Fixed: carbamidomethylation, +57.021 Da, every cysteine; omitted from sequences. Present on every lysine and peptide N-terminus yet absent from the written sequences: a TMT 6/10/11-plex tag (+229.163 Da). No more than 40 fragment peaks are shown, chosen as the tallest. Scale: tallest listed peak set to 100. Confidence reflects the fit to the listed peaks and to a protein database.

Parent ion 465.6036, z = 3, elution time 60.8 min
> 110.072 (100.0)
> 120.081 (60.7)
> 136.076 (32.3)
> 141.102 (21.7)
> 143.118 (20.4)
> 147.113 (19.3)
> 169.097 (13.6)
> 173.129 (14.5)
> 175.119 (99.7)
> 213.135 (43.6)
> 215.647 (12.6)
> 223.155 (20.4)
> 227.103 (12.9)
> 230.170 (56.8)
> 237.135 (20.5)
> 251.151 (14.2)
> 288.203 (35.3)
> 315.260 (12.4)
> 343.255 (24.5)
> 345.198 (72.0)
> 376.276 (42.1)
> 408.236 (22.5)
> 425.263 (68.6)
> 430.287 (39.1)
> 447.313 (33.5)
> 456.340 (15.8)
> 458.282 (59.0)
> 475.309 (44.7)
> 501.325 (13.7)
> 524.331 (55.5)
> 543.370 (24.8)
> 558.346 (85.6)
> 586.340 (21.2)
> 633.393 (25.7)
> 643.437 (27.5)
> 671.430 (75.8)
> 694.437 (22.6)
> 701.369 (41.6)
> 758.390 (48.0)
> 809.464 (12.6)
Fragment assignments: {"imm. H": 110.072, "y1": 175.119, "y3++": 213.135, "HI-CO internal": 223.155, "whole tag": 230.170, "VH internal": 237.135, "HI internal": 251.151, "y2": 288.203, "b1": 345.198, "y3-NH3": 408.236, "y3": 425.263, "a2": 430.287, "b2": 458.282, "y4": 524.331, "a3": 558.346, "b3": 586.340, "y6": 694.437, "b4": 701.369, "b5": 758.390, "y7": 809.464}
Suggested sequence: DIQDGLVHIR
Reliability: almost certain, 99%
Molecular formula: C58[13C]4H104N17[15N]O18
Mass error: +0.7 ppm
Matched intensity: 63%
Cleavages seen: 9 of 9
From protein: Eukaryotic translation initiation factor eIF1 (eIF1, Q9VZS3)
Species: Drosophila melanogaster
Precursor neutral mass: 1393.789 Da
Termini: one end was not made by the enzyme

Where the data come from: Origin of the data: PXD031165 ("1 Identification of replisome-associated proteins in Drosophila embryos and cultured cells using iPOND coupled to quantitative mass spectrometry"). Source organism: Drosophila melanogaster. Conditions of this sample: extract: iPOND streptavidin pull-down of EdU-labelled nascent chromatin; multiplexed conditions: EdU pulse and thymidine chase replicates. Enzyme: trypsin. Acquired with HCD fragmentation.